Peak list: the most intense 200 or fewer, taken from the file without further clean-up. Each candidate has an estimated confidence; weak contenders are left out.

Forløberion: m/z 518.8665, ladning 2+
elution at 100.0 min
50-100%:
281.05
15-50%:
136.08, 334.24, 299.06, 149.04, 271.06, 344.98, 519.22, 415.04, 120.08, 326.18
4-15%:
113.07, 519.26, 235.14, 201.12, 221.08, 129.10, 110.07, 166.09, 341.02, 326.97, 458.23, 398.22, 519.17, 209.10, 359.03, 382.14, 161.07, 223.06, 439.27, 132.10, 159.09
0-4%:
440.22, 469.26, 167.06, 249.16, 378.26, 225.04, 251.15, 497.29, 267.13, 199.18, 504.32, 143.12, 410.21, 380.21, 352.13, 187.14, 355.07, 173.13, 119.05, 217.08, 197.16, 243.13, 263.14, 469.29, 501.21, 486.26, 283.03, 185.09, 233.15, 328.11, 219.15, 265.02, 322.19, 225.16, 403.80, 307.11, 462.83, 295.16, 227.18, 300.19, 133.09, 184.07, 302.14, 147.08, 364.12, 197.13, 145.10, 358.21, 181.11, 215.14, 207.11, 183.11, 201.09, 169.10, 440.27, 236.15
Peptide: KLLLRLPAL
Conf.: 0.65
Alternative assignments: none
Ion assignments: y1 +L 132.10; y3 +PA 300.19; b2-NH3 225.16

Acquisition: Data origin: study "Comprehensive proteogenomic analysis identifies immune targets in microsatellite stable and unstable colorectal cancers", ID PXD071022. Taxon: Homo sapiens. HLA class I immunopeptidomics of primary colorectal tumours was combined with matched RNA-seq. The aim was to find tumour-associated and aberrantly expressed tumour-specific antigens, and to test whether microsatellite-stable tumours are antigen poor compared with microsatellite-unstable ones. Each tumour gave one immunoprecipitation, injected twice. Conditions of this sample: material: primary tumor tissue (rectum); clinical group: rectum adenocarcinoma; extract: HLA class I peptides (W6/32 immunoprecipitation). Digestion protocol: none (no protease). These spectra were measured on Orbitrap Ascend.